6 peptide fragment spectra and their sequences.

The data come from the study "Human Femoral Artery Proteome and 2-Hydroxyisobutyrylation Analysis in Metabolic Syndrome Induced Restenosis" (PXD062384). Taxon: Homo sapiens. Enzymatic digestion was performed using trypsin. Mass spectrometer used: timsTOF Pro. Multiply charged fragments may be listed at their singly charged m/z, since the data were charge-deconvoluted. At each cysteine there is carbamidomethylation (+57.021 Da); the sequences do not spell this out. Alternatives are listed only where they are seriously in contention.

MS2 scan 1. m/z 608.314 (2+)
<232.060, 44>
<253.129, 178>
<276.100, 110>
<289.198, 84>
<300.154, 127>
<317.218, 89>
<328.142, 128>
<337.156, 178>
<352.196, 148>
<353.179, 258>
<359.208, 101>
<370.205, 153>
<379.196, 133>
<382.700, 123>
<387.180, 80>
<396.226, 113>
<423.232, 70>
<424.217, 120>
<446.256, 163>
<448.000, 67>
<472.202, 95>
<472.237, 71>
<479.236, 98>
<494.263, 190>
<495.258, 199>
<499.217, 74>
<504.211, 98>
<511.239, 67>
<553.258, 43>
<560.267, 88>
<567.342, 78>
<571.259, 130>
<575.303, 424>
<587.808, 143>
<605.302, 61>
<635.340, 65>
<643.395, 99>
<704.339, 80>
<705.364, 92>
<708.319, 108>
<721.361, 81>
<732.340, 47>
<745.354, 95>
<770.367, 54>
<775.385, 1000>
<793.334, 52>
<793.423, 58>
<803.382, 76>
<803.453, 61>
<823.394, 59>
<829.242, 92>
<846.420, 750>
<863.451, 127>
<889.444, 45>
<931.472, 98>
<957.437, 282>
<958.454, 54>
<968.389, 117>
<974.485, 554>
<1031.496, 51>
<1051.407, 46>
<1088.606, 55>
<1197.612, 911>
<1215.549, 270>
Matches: {"QLQAAEEAVEK": 0.99}
Intensity explained: 50%
What each peak is: {"y4": 446.256, "y5": 575.303, "y6": 704.339, "y7": 775.385, "y8": 846.420, "y9": 974.485, "b3": 370.205, "b7": 770.367, "y7-18^2+": 379.196, "y9-17": 957.437, "y9-17^2+": 479.236, "b3-18": 352.196, "b3-17": 353.179, "b4-18": 423.232, "b4-17": 424.217, "b5-18": 494.263, "b5-17": 495.258, "b8-18": 823.394, "internal EAV": 300.154}

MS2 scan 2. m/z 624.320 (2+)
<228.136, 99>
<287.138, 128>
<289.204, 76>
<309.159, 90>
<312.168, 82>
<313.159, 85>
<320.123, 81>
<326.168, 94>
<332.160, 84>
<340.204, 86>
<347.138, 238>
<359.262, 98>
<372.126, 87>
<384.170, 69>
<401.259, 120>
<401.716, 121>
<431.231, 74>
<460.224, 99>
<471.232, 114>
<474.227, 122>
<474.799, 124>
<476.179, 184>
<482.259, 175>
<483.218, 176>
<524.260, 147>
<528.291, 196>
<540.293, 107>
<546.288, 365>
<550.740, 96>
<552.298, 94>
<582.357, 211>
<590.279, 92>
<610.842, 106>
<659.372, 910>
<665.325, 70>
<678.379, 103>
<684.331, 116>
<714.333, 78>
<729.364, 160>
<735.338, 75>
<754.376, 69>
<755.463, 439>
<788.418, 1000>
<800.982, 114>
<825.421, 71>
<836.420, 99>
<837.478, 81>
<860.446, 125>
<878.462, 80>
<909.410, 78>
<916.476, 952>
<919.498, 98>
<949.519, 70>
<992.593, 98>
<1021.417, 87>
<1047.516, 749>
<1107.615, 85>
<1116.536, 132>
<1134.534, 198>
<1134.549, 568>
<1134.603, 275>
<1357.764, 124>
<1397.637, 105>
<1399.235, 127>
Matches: {"ISMQELEELR": 0.99}
Intensity explained: 47%
What each peak is: {"y4": 546.288, "y5": 659.372, "y6": 788.418, "y7": 916.476, "y8": 1047.516, "y8^2+": 524.260, "y9": 1134.549, "b4": 460.224, "y9-18": 1116.536, "internal SMQ": 347.138, "internal SMQE": 476.179}

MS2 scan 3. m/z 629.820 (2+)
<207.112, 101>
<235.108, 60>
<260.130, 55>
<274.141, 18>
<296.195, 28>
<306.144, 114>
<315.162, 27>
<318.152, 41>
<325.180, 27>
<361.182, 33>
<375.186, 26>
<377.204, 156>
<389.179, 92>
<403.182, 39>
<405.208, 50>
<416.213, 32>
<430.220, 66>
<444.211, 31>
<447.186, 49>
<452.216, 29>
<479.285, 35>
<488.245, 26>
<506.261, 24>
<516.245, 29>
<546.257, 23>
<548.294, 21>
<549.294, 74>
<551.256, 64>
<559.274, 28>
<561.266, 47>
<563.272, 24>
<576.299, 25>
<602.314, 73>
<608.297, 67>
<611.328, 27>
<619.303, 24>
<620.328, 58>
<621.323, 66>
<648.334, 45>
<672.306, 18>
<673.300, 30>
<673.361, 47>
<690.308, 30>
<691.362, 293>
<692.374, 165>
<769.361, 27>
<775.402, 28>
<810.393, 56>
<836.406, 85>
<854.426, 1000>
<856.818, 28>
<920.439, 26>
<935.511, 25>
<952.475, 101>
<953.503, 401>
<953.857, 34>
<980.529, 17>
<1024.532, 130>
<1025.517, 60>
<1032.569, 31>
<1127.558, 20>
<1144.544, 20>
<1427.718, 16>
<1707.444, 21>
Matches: {"SFAVYAATATEK": 0.99}
Intensity explained: 59%
What each peak is: {"y3": 377.204, "y5": 549.294, "y6": 620.328, "y7": 691.362, "y8": 854.426, "y9": 953.503, "y10": 1024.532, "b2": 235.108, "b3": 306.144, "b4": 405.208, "y6-18": 602.314, "y7-18": 673.361, "y8-18": 836.406, "a2": 207.112, "internal TAT": 274.141, "internal TATE": 403.182}

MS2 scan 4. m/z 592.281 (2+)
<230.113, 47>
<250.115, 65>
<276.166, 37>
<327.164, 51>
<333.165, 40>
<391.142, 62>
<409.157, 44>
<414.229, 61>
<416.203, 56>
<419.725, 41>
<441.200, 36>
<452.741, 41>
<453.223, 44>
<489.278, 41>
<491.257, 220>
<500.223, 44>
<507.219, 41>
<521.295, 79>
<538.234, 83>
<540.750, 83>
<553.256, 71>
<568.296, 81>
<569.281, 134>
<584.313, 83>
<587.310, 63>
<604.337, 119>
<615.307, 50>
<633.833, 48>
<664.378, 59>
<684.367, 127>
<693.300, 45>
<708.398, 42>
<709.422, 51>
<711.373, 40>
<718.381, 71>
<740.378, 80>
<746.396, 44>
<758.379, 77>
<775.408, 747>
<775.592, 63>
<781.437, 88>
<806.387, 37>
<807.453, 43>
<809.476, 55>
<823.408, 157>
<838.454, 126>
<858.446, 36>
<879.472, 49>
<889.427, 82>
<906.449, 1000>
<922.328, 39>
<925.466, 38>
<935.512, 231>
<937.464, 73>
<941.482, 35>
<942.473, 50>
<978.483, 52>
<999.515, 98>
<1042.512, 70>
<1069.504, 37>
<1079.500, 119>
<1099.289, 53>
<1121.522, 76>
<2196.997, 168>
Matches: {"NYMGNLSQTR": 0.99}
Intensity explained: 44%
What each peak is: {"y2": 276.166, "y4": 491.257, "y5": 604.337, "y6": 718.381, "y7": 775.408, "y8": 906.449, "y9": 1069.504, "b3": 409.157, "b6": 693.300, "y5-17": 587.310, "y7-17": 758.379, "y8-17": 889.427, "b3-18": 391.142, "a2": 250.115, "internal QT": 230.113}

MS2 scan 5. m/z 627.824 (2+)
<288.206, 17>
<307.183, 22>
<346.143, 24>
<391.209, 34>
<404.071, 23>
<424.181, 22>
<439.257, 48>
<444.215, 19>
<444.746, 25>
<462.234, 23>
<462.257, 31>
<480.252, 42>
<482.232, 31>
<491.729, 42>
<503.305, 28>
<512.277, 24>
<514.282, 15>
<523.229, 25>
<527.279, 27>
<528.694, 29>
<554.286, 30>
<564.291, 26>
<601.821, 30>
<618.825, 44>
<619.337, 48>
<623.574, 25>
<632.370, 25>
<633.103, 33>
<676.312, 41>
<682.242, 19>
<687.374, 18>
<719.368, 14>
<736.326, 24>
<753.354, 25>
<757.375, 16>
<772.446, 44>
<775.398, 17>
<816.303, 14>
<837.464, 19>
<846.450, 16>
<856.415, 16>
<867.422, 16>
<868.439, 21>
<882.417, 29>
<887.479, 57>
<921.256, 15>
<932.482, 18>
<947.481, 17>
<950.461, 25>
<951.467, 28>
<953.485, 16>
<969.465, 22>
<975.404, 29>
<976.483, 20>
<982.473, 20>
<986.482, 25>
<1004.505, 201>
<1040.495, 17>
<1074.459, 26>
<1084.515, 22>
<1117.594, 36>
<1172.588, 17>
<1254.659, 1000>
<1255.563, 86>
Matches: {"HLGTAGTDVDLR": 0.99}
Intensity explained: 16%
What each peak is: {"y2": 288.206, "y7": 775.398, "y9": 947.481, "y10": 1004.505, "y11": 1117.594, "b5": 480.252, "b8": 753.354, "y10-18": 986.482, "b4-18": 391.209, "precursor-18^2+": 618.825}

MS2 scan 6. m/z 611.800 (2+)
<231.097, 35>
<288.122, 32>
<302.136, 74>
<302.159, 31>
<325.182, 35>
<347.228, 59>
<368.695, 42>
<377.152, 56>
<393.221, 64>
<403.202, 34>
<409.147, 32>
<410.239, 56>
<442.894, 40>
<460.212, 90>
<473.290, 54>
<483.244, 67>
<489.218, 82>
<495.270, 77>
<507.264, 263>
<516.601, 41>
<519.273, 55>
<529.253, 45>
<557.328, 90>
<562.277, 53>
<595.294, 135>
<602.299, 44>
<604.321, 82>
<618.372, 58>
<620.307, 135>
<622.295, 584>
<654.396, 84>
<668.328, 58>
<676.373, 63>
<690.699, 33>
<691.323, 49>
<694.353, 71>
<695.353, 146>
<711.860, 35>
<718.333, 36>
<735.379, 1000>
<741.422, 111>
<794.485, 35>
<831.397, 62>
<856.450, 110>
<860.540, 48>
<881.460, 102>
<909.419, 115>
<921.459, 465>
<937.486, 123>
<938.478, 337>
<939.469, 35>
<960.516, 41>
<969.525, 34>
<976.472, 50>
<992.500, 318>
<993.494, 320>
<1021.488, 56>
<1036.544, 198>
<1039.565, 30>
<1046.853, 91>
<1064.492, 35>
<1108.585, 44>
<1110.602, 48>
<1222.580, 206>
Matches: {"TEAWLDNFAR": 0.90}
Intensity explained: 42%
What each peak is: {"y3": 393.221, "y4": 507.264, "y5": 622.295, "y6": 735.379, "y7": 921.459, "y8": 992.500, "b2": 231.097, "b3": 302.136, "precursor": 1222.580}